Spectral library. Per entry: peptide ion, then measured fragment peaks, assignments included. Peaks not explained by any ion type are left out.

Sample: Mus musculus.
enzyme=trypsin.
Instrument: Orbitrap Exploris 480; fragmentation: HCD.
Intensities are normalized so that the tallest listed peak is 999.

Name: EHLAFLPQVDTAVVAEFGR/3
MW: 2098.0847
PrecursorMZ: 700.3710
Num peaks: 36
110.071 145 immonium H
120.081 492 immonium F
175.119 90 y1
217.081 57 internal DT
226.119 416 b4++
232.141 53 y2
249.098 49 b2-H2O
251.151 50 internal HL
267.108 161 b2
325.187 86 internal PQV
379.208 163 y3
380.196 127 b3
440.214 209 internal PQVD
451.231 121 b4
468.750 103 b8++
508.253 217 y4
518.285 89 b9++
570.303 60 a5
579.289 575 y5
598.301 255 b5
617.318 150 b11-H2O++
626.325 119 b11++
652.837 149 b12-H2O++
678.358 890 y6
683.385 112 a6
686.350 77 y13-NH3++
693.377 97 b6-H2O
711.383 999 b6
777.426 698 y7
848.463 341 y8
936.497 291 b8
949.512 203 y9
1047.511 52 y10-NH3
1064.537 399 y10
1163.607 193 y11
1322.671 53 b12
Certainty: 0.99

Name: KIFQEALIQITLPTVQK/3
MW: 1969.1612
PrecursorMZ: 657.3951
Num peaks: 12
120.081 999 immonium F
129.102 143 y1-H2O
130.086 136 y1-NH3
147.113 108 y1
572.345 223 y5
685.424 58 y6
717.382 85 b6
786.474 140 y7
830.482 207 b7
899.562 106 y8
943.559 94 b8
1071.619 61 b9
Certainty: 0.99